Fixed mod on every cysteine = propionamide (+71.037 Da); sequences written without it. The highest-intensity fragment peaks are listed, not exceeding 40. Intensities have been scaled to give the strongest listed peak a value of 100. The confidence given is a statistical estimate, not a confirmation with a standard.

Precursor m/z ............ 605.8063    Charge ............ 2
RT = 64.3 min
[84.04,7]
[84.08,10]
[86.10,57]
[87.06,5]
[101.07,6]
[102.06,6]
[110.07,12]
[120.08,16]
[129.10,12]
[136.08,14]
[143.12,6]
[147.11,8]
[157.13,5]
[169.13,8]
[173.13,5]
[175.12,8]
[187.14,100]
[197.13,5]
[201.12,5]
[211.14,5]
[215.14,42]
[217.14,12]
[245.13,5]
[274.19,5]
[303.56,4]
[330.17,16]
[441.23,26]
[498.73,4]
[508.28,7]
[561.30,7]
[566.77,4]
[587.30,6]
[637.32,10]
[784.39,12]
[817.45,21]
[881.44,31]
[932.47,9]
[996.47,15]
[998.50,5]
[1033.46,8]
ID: TLDPFETM[+15.9949]LK (confidence 0.99)
Theoretical neutral mass: 1209.5951 Da
Error: +2.4 ppm
Intensity explained: 79%
Bond coverage: 6 of 9
From protein: Cytochrome P450 20A1 (CYP20A1, Q5E980)
Location: 96-105
Taxon: Bos taurus
Ion assignments: 147.11 y1, 508.28 y4, 637.32 y5, 784.39 y6, 881.44 y7, 441.23 y7^2, 996.47 y8, 498.73 y8^2, 215.14 b2, 330.17 b3, 129.10 y1-H2O, 817.45 y7-CH4SO, 932.47 y8-CH4SO, 197.13 b2-H2O, 187.14 a2, 217.14 int(PF-CO), 245.13 int(PF), 84.04 E-H2O immonium, 84.08 K-NH3 immonium, 86.10 L/I immonium, 102.06 E immonium, 120.08 F immonium

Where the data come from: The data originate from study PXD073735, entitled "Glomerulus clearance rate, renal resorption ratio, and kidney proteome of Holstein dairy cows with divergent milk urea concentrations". The sample comes from Bos taurus. The study asks why Holstein dairy cows with high milk urea concentrations have lower renal clearance of urea, uric acid and creatinine. It compares renal clearance and the kidney cortex and medulla proteome of 9 high-milk-urea cows with 9 low-milk-urea cows kept on the same diet. The sample: strain: German Holstein; material: kidney cortex and medulla; medium: total mixed ration, 15% crude protein. Digestion of the proteins employed trypsin. Instrument: Q Exactive HF.